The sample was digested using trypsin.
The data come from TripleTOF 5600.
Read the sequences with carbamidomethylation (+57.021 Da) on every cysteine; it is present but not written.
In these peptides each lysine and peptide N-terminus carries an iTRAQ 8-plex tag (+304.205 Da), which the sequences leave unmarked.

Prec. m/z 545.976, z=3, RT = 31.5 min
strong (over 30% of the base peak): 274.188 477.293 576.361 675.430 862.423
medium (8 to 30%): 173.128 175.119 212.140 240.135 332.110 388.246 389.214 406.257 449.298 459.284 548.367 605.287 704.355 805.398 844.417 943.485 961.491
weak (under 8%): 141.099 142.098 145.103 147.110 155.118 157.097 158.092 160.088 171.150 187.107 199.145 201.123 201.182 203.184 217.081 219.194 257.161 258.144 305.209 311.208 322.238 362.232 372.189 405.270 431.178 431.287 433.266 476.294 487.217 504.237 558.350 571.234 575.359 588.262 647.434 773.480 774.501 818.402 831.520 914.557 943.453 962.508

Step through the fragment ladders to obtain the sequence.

Precursor m/z 545.976 at 3+ works out to 1634.906 Da neutral mass.

Take water plus a proton (19.018) as the start and read the y series from the C-terminus:
y1 175.119: +156.101 = R
y2 274.188: +99.069 = V
y3 389.214: +115.026 = D
y4 504.237: +115.023 = D
y5 605.287: +101.050 = T
y6 704.355: +99.068 = V
y7 805.398: +101.043 = T
y8 862.423: +57.025 = G
y9 961.491: +99.068 = V
From the last y ion to the intact peptide (MH+): 674.42 = an unresolved gap

Stepping through the b ions from the N-terminus, beginning from a proton (1.007):
b1 406.257: +405.250 = T with the terminal +304.21
b2 477.293: +71.036 = A
b3 576.361: +99.068 = V
b4 675.430: +99.069 = V
b5 774.501: +99.071 = V
b6 831.520: +57.019 = G

TAVVVGTVTDDVR matches; calculated mass 1634.915 Da.

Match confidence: high, 99%
Explained peaks: internal-VG at 157.097; y1-17 at 158.092; internal-VV-28 at 171.150; internal-TV-28 at 173.128; y1 at 175.119; internal-VV at 199.145; internal-TV at 201.123; internal-TD at 217.081; internal-VGT-18 at 240.135; y2-17 at 257.161; internal-VGT at 258.144; y2 at 274.188; tag ion at 305.209; internal-TDD at 332.110; y3-17 at 372.189; y3 at 389.214; b1 at 406.257; internal-VTDD at 431.178; a2 at 449.298; b2-18 at 459.284; b2 at 477.293; y4-17 at 487.217; y4 at 504.237; a3 at 548.367; b3-18 at 558.350; b3 at 576.361; y5-17 at 588.262; y5 at 605.287; a4 at 647.434; b4 at 675.430; y6 at 704.355; b5 at 774.501; y7 at 805.398; b6 at 831.520; y8-18 at 844.417; y8 at 862.423; b7-18 at 914.557; y9-18 at 943.485; y9 at 961.491